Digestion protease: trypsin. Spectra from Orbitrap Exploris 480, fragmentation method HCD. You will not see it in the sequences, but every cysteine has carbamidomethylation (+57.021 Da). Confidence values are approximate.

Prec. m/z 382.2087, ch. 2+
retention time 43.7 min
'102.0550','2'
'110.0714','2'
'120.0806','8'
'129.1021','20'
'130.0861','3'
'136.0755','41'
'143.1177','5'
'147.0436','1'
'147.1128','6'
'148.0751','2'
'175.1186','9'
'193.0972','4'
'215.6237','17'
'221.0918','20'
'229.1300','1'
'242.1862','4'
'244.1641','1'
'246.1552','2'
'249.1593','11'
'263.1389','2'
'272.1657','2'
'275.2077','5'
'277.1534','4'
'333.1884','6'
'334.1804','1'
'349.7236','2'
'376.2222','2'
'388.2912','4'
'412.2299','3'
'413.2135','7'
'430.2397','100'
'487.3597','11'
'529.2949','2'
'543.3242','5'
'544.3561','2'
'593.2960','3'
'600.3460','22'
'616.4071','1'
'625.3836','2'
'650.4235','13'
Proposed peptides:
* YGIPSAR [firm, 99%]
Mods: none | Chemical formula: C34H54N10O10 | Mass error: +0.5 ppm | Share of listed intensity explained: 67% | Neutral mass: 762.403 Da
What each peak is:
ion	m/z
y4	430.24
immonium Y	136.08
y6	600.35
b2	221.09
y4²⁺	215.62
y1	175.12
b4-H2O	413.21
y3	333.19
y5	543.32
a2	193.10
y4-H2O	412.23
y2	246.16
y5²⁺	272.17
y2-NH3	229.13